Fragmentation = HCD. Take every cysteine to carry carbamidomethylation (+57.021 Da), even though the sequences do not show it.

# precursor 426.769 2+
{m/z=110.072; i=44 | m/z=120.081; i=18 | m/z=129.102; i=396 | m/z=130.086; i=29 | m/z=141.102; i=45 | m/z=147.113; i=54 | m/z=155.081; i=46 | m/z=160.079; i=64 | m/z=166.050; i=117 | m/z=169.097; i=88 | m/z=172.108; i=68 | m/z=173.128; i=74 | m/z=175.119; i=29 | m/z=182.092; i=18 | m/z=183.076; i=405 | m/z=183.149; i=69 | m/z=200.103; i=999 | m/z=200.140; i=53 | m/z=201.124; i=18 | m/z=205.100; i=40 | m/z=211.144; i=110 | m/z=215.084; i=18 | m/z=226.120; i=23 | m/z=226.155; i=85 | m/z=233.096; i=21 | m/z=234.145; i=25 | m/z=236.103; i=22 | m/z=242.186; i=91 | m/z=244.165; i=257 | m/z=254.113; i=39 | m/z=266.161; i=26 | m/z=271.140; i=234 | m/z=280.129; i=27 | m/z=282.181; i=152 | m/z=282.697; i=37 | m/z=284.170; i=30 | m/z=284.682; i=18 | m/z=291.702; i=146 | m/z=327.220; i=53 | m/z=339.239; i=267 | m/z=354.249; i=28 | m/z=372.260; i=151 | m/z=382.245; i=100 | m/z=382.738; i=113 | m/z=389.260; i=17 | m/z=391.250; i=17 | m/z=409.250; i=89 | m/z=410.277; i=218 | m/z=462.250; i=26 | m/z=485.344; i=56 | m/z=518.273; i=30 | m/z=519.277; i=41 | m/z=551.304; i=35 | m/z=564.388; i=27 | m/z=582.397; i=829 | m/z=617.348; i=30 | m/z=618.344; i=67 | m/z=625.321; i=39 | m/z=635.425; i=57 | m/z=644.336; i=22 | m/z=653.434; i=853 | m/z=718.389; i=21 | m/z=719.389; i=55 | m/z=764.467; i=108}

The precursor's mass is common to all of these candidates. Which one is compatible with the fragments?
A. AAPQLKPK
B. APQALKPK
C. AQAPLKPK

C fits best. Matching the b and y ions to the spectrum gives 5 for A, 6 for B and 11 for C.

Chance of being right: 0.99
Annotated peaks:
| m/z | ion |
|---|---|
| 129.102 | y1-18 |
| 130.086 | y1-17 |
| 141.102 | AP-28 internal |
| 147.113 | y1 |
| 169.097 | AP internal |
| 172.108 | a2 |
| 182.092 | b2-18 |
| 183.076 | b2-17 |
| 183.149 | PL-28 internal |
| 200.103 | b2 |
| 211.144 | PL internal |
| 226.155 | y2-18 |
| 242.186 | LK internal |
| 244.165 | y2 |
| 254.113 | b3-17 |
| 271.140 | b3 |
| 282.181 | APL internal |
| 291.702 | y5^2 |
| 327.220 | y6^2 |
| 339.239 | PLK internal |
| 354.249 | y3-18 |
| 372.260 | y3 |
| 382.738 | y7-17^2 |
| 391.250 | y7^2 |
| 410.277 | APLK internal |
| 485.344 | y4 |
| 582.397 | y5 |
| 653.434 | y6 |
| 764.467 | y7-17 |